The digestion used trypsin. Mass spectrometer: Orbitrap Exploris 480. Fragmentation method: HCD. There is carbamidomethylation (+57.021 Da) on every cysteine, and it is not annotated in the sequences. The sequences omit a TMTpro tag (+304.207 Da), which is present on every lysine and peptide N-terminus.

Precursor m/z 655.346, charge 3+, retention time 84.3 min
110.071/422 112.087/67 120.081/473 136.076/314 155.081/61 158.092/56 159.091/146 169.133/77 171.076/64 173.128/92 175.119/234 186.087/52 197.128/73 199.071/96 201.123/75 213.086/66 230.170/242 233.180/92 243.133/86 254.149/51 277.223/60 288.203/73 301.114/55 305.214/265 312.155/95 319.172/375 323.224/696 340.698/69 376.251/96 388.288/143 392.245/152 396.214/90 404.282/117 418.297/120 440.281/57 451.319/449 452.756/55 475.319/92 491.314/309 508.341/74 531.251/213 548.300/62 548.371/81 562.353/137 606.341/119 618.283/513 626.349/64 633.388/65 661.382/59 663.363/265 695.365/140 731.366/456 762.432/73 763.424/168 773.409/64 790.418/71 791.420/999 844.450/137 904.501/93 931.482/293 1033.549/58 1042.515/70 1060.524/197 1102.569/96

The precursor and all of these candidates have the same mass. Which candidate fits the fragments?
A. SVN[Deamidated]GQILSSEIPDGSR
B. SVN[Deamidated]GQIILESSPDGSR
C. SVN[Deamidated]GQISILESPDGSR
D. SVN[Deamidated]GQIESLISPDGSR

D, that is, SVN[Deamidated]GQIESLISPDGSR. Number of matched b and y ions: 10 for A, 11 for B, 11 for C and 15 for D.

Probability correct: 99%
Peak annotations: 791.420 -> b5; 618.283 -> y6; 731.366 -> y7; 319.172 -> y3; 491.314 -> b2; 931.482 -> y9; 663.363 -> b4; 305.214 -> intact tag; 175.119 -> y1; 531.251 -> y5; 1060.524 -> y10; 763.424 -> a5; 392.245 -> b1; 844.450 -> y8; 606.341 -> b3; 1102.569 -> b8-H2O; 904.501 -> b6; 173.128 -> internal SL-CO; 243.133 -> internal IE; 201.123 -> internal SL; 1042.515 -> y10-H2O; 112.087 -> R-NH3 immonium; 213.086 -> internal PD; 773.409 -> b5-H2O; 1033.549 -> b7; 158.092 -> y1-NH3; 301.114 -> internal N[Deamidated]GQ; 186.087 -> internal GQ